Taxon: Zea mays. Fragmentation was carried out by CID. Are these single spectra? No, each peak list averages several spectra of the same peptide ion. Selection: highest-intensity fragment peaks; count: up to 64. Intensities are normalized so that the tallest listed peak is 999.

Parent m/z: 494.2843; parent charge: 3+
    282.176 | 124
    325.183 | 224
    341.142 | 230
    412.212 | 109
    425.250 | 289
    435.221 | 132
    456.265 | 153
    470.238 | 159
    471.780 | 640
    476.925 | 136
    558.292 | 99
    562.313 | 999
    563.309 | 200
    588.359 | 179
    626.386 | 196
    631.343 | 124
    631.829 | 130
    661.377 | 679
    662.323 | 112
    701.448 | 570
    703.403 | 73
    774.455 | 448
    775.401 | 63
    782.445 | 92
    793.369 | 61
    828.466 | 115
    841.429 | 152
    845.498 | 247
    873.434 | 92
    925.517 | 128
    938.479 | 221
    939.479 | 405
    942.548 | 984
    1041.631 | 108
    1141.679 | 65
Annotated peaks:
- 425.25: y3
- 562.31: y4
- 661.38: y5
- 774.46: y6
- 845.50: y7
- 942.55: y8
- 471.78: y8++
- 1041.63: y9
- 341.14: b3
- 828.47: y7-NH3
- 925.52: y8-NH3
- 282.18: internal-PAL
- 325.18: internal-PQV
- 563.31: y4 isotope
Shortlist:
1. DPQVVPALVHHLR | secure, 99%
Bonds covered: 8 of 12; Residues whose order the peaks leave open: D1-Q3, H11-R13